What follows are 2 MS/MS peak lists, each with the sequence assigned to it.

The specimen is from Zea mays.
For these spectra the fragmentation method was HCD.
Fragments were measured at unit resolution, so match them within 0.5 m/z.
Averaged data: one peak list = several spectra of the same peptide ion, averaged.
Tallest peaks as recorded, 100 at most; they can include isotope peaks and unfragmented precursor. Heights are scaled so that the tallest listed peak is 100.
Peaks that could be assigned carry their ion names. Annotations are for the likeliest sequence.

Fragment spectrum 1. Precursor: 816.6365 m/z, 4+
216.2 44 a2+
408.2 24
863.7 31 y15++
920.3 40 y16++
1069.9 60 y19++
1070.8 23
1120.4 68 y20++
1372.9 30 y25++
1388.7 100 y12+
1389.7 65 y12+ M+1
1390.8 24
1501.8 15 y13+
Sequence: NEYLAGDDFTLADLSHLPNSHYIVNSSDR - 90%

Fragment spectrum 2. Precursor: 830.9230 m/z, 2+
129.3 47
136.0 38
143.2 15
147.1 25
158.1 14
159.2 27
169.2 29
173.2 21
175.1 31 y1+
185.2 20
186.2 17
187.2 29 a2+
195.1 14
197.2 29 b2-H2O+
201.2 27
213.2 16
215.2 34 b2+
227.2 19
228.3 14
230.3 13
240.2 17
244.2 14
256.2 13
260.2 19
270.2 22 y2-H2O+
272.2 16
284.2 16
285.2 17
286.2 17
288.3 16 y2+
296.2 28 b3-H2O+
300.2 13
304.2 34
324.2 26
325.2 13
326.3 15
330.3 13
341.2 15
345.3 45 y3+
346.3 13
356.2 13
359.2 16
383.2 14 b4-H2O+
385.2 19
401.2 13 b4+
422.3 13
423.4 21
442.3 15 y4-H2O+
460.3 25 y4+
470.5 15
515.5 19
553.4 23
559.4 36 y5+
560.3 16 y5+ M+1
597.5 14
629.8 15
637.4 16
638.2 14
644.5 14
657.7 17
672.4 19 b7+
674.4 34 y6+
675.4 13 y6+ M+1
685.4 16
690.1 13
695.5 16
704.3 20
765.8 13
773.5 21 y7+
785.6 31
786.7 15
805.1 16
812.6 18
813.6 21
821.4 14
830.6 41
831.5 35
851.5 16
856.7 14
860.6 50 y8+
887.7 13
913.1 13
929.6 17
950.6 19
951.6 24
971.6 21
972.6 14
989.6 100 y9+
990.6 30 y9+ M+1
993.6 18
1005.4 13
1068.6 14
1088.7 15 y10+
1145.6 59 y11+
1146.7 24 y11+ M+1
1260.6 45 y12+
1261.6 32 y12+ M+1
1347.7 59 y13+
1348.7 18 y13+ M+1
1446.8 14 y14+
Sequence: LTVSDGVESVDVN(deam)GLR - 99%